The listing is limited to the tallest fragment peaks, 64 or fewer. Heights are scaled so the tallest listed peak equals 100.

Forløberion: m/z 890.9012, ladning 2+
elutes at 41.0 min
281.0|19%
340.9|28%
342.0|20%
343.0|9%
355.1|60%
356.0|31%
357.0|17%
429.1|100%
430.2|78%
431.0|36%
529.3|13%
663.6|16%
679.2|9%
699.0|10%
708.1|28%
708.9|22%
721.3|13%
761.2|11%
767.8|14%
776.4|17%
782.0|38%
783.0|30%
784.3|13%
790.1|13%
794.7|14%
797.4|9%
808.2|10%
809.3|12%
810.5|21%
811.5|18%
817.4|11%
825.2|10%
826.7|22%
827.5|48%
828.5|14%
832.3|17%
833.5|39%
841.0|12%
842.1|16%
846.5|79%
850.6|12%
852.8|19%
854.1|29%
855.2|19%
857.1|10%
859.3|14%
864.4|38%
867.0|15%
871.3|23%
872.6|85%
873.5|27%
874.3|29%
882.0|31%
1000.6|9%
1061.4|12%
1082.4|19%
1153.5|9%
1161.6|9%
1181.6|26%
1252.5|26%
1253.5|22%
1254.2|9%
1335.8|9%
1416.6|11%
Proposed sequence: SEASAFGASHHVAYFEA
Estimated probability: 99%
Formula: C80H109N21O26 | Calculated monoisotopic mass: 1779.7853 Da | Precursor mass error: +1.5 ppm | Intensity explained: 19% | Bond coverage: 8 of 16 | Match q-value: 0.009 | Protein: Ras-related protein R-Ras (RRAS, P10301) | Protein positions: 155-171 | Residues the ladder does not order: S1-A5, F6-A8, Y14-F15
Assigned peaks: 529.3: y4; 1335.8: y12; 721.3: b8; 808.2: b9; 1082.4: b11; 1181.6: b12; 1252.5: b13; 782.0: b15++; 846.5: b16++; 882.0: prec-H2O++; 1253.5: b13 isotope

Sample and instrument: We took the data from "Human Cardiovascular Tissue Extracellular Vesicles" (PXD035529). Sample details: organism: Homo sapiens; material: carotid artery tissue extracellular vesicles. Cleaved with trypsin. Which instrument and fragmentation? Orbitrap Fusion Lumos and CID. Low-resolution MS/MS; allow 0.5 m/z on fragment masses.